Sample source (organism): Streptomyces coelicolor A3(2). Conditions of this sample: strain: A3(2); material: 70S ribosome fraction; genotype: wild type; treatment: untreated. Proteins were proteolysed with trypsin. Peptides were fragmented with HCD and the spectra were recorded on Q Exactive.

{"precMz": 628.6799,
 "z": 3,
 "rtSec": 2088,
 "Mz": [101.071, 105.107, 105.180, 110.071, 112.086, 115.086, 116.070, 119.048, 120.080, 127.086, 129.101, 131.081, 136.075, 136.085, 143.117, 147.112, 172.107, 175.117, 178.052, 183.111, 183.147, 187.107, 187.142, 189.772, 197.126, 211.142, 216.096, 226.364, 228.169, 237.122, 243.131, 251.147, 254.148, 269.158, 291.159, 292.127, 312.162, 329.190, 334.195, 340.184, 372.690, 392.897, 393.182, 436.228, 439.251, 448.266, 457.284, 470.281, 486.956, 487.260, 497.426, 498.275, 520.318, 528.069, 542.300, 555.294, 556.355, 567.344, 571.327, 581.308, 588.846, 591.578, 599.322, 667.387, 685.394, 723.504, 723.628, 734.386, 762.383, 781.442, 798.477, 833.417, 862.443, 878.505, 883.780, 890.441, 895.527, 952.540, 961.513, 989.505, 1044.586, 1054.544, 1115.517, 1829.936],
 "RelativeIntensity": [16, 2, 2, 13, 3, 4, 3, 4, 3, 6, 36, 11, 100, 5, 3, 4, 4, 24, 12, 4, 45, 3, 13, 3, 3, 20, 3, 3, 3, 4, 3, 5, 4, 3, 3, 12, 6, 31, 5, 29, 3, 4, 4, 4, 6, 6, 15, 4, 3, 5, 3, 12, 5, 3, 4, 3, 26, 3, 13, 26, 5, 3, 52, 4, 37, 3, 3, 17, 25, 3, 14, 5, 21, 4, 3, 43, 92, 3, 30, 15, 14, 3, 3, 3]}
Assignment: [Carbamidomethyl]-RVGGATYQVPIEVKPGR
Match confidence: 70%
Labelled peaks: 101.071: immonium Q, 112.086: immonium R-NH3, 136.075: immonium Y, 175.117: y1, 183.147: internal PI-CO, 197.126: internal VP, 211.142: internal PI, 228.169: internal VK, 243.131: internal IE, 291.159: b6-H2O²⁺, 292.127: internal YQ, 312.162: y3-NH3, 329.190: y3, 334.195: y6-H2O²⁺, 340.184: internal PIE, 372.690: b7-H2O²⁺, 439.251: internal VPIE, 448.266: y8²⁺, 457.284: y4, 470.281: a5, 498.275: b5, 556.355: y5, 567.344: internal PIEVK, 571.327: a6, 581.308: b6-H2O, 599.322: b6, 667.387: y6-H2O, 685.394: y6, 734.386: a7, 762.383: b7, 798.477: y7, 862.443: a8, 878.505: y8-NH3, 890.441: b8, 895.527: y8, 961.513: a9, 989.505: b9